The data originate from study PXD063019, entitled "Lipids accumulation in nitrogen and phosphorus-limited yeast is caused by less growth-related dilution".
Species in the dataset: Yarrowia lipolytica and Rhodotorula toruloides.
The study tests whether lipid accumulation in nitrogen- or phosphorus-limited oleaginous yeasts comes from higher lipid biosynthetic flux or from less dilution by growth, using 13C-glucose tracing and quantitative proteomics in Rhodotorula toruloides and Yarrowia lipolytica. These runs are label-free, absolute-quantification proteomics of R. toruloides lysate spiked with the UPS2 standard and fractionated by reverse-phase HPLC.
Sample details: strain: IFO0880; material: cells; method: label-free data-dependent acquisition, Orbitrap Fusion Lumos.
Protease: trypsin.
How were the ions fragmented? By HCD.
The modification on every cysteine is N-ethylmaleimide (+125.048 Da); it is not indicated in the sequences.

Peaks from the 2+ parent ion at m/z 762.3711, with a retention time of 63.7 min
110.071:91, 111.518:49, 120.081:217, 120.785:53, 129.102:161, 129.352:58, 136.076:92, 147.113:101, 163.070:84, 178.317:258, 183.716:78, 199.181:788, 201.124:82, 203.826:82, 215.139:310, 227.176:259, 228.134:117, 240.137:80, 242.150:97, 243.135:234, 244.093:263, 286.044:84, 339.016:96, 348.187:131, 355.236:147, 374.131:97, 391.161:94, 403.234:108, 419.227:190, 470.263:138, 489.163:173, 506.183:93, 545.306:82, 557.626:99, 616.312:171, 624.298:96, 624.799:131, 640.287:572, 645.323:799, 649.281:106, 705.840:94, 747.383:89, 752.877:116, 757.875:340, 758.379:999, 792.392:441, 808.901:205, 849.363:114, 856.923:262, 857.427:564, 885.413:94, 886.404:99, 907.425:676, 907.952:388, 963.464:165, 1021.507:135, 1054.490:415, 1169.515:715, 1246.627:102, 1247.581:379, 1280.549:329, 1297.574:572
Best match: LIQDFDFPEASNK
Confidence: 99%
Mods: none; Chemical formula: C69H102N16O23; Theoretical neutral mass: 1522.7304 Da; Intensity explained: 50%; Observed mass: 1522.728 Da; Order not fixed by the main ion series: P8-E9, S11-N12
Ions assigned: y1 +K 147.113; y3 +SN 348.187; y4 +A 419.227; y6 +PE 645.323; y7 +F 792.392; y8 +D 907.425; y9 +F 1054.490; y10 +D 1169.515; y11 +Q 1297.574; y12 2+ +I 705.840; b2 +LI 227.176; b3 +Q 355.236; b4 +D 470.263; y1-H2O 129.102; y11-NH3 1280.549; y11-H2O 2+ 640.287; a2 199.181; int. IQ 242.150; int. QD 244.093; int. QDF 391.161; immonium F 120.081